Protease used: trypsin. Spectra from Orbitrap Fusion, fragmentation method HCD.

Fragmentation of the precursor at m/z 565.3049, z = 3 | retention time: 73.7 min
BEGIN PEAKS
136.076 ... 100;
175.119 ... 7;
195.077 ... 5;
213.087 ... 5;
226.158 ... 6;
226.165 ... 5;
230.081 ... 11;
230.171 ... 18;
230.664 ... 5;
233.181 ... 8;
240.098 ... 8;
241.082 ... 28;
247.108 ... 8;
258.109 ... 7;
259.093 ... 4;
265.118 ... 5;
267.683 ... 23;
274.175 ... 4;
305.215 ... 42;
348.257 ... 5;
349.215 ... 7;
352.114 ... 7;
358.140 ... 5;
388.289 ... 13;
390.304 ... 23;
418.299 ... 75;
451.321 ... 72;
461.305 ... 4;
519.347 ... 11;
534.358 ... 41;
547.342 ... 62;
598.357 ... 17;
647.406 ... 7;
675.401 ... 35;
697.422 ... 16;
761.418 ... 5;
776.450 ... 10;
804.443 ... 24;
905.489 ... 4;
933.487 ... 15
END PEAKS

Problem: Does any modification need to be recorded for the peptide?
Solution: Yes, it is modified: a TMTpro tag on the N-terminus, oxidation on M7 and a TMTpro tag on K8.

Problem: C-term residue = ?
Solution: Lysine (K)

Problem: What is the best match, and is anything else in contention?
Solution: [TMTpro]-LEQEEYM[Oxidation]K[TMTpro]
Probability correct: 0.99

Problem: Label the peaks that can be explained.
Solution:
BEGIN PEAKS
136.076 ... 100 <Y immonium>;
175.119 ... 7 <?>;
195.077 ... 5 <?>;
213.087 ... 5 <?>;
226.158 ... 6 <?>;
226.165 ... 5 <y1^2>;
230.081 ... 11 <?>;
230.171 ... 18 <?>;
230.664 ... 5 <?>;
233.181 ... 8 <?>;
240.098 ... 8 <int(EQ-H2O)>;
241.082 ... 28 <int(EE-H2O)>;
247.108 ... 8 <?>;
258.109 ... 7 <int(EQ)>;
259.093 ... 4 <int(EE)>;
265.118 ... 5 <?>;
267.683 ... 23 <?>;
274.175 ... 4 <?>;
305.215 ... 42 <tag ion>;
348.257 ... 5 <?>;
349.215 ... 7 <?>;
352.114 ... 7 <?>;
358.140 ... 5 <?>;
388.289 ... 13 <?>;
390.304 ... 23 <a1>;
418.299 ... 75 <b1>;
451.321 ... 72 <y1>;
461.305 ... 4 <?>;
519.347 ... 11 <a2>;
534.358 ... 41 <y2-CH4SO>;
547.342 ... 62 <b2>;
598.357 ... 17 <y2>;
647.406 ... 7 <a3>;
675.401 ... 35 <b3>;
697.422 ... 16 <y3-CH4SO>;
761.418 ... 5 <y3>;
776.450 ... 10 <a4>;
804.443 ... 24 <b4>;
905.489 ... 4 <a5>;
933.487 ... 15 <b5>
END PEAKS

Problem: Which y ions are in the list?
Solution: y1, y2 and y3.

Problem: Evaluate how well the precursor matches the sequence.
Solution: We calculate m/z 565.3036, so the error is +2.3 ppm.